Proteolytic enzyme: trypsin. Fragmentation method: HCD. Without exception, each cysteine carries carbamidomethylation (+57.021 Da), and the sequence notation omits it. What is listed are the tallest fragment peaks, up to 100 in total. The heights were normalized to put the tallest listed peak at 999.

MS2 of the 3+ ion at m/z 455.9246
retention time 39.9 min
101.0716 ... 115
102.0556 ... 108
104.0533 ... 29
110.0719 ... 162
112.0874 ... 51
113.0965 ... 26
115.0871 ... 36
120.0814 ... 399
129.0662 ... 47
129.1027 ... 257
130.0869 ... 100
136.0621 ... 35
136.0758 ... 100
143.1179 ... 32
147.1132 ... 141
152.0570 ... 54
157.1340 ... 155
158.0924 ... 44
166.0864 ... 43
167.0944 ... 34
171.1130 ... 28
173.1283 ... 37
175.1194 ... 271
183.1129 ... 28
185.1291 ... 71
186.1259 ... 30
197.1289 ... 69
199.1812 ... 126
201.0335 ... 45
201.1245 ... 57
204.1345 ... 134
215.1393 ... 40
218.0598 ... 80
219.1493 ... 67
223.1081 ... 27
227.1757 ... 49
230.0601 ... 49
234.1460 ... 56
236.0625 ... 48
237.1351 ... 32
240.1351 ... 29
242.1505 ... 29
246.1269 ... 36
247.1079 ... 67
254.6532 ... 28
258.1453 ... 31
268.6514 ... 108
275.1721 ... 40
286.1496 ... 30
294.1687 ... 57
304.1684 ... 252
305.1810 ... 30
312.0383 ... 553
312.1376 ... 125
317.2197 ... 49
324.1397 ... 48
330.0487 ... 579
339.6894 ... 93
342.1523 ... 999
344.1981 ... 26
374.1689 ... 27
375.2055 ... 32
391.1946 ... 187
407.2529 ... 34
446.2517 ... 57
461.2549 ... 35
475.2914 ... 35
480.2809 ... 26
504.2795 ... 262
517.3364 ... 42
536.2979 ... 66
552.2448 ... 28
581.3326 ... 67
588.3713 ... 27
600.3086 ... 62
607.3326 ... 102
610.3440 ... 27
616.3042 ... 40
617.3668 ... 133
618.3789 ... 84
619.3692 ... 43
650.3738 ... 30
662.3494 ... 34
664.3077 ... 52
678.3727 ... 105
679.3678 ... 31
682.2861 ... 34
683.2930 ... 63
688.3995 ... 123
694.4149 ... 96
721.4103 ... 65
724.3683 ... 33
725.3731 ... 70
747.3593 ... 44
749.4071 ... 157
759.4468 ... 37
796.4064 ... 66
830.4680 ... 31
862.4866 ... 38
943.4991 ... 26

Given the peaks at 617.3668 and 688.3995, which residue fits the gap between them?
For a gap of 71.0327, the match is alanine (A), with residue mass 71.0371.

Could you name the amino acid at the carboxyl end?
R = arginine.

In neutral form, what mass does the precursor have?
The value is 1364.752 Da, the product of (m/z − 1.00728) and 3.

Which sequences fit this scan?
#1 RHLEAAALLSER | 99%

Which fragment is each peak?
175.1194: y1; 391.1946: y3; 504.2795: y4; 617.3668: y5; 688.3995: y6; 759.4468: y7; 830.4680: y8; 294.1687: b2; 407.2529: b3; 536.2979: b4; 268.6514: b4++; 607.3326: b5; 304.1684: b5++; 678.3727: b6; 339.6894: b6++; 749.4071: b7; 375.2055: b7++; 862.4866: b8; 158.0924: y1-NH3; 286.1496: y2-H2O; 374.1689: y3-NH3; 650.3738: a6; 721.4103: a7; 102.0556: immonium E; 110.0719: immonium H; 112.0874: immonium R-NH3

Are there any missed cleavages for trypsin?
1 left uncut: after R1.

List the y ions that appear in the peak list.
y1, y3, y4, y5, y6, y7 and y8.

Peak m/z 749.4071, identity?
The ion b7 accounts for m/z 749.4071: the first 7 residues (RHLEAAA), charge 1+.

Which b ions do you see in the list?
b2, b3, b4, b5, b6, b7 and b8.